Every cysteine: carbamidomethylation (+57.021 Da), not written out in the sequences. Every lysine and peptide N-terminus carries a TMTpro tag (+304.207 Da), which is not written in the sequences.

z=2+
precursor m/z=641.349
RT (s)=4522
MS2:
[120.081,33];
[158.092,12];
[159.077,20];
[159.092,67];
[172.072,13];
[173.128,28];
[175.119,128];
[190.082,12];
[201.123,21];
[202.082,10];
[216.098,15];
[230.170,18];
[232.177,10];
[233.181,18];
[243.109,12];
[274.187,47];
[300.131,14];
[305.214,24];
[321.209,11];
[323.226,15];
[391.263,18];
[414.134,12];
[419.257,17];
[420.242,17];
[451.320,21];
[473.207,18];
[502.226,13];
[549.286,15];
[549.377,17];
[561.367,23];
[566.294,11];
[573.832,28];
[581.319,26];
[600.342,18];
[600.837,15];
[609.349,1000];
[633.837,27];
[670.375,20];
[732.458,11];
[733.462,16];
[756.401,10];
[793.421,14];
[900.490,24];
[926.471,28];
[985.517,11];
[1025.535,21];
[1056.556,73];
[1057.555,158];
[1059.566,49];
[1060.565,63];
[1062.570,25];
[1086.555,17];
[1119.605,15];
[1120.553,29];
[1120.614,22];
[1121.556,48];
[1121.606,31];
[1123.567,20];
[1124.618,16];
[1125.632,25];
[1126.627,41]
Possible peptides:
* NM(ox)ININSR, probability 90%
Formula: C46[13C]7H93N15[15N]2O17S
Calculated monoisotopic mass: 1280.6832 Da
Bond coverage: 4 of 7
Source protein: Arginine--tRNA ligase, cytoplasmic (Rars1, Q9D0I9)
Observed mass: 1280.683 Da
Order not shown by the fragments: I3-N4, I5-S7
Identified fragments: 158.092 [y1-NH3]; 175.119 [y1]; 305.214 [whole tag]; 391.263 [a1]; 419.257 [b1]; 566.294 [b2]; 609.349 [precursor-CH4SO 2+]; 793.421 [b4]

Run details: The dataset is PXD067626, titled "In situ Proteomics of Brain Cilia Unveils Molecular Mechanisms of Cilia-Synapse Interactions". The sample analysed here came from Mus musculus. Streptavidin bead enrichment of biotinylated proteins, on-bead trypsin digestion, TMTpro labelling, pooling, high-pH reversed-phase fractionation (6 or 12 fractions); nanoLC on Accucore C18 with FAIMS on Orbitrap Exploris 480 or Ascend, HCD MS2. Conditions of this sample: extract: streptavidin-enriched biotinylated proteins; fraction: fraction 12. The enzyme used for digestion was trypsin. Fragmentation technique: HCD.